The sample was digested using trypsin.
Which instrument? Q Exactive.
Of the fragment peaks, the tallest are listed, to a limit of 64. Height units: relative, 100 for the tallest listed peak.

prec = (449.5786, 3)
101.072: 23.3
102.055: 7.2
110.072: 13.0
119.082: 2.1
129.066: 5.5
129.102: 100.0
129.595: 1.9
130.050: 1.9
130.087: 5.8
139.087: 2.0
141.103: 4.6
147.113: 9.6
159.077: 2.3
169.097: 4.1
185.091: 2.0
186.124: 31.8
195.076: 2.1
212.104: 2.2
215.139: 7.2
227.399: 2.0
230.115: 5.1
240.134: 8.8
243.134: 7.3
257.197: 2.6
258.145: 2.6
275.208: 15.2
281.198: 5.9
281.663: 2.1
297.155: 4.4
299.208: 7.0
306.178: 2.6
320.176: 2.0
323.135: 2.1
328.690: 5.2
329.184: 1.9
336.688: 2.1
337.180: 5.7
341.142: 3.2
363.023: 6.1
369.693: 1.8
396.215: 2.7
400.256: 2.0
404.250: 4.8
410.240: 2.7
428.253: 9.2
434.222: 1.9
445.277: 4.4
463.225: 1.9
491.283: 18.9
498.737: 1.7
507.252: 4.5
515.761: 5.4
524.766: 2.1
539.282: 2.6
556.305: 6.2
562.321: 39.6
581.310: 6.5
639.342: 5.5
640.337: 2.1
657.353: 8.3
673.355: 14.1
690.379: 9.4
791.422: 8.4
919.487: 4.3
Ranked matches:
- GKIEQTQASEKK 90%
PTMs: none
Molecular formula: C56H99N17O21
Error: -4.6 ppm
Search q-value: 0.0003
Neutral mass: 1345.714 Da
Order taken from the database: G1-K2
Annotation:
* 101.072 = Q immonium
* 102.055 = E immonium
* 129.102 = y1-18
* 129.595 = y2-17^2
* 130.087 = y1-17
* 141.103 = b3-18^2
* 147.113 = y1
* 159.077 = internal-AS
* 169.097 = b2-17
* 186.124 = b2
* 212.104 = internal-QT-18
* 215.139 = internal-IE-28
* 230.115 = internal-QT
* 240.134 = internal-EK-18
* 243.134 = internal-IE
* 257.197 = y2-18
* 258.145 = internal-EK
* 275.208 = y2
* 281.198 = b3-18
* 281.663 = y5^2
* 299.208 = b3
* 320.176 = b6-18^2
* 329.184 = b6^2
* 336.688 = y6-18^2
* 337.180 = y6-17^2
* 396.215 = y7^2
* 400.256 = a4
* 404.250 = y3
* 410.240 = b4-18
* 428.253 = b4
* 491.283 = y4
* 515.761 = y9-18^2
* 524.766 = y9^2
* 539.282 = b5-17
* 556.305 = b5
* 562.321 = y5
* 581.310 = y10^2
* 639.342 = b6-18
* 640.337 = b6-17
* 657.353 = b6
* 673.355 = y6-17
* 690.379 = y6
* 791.422 = y7
* 919.487 = y8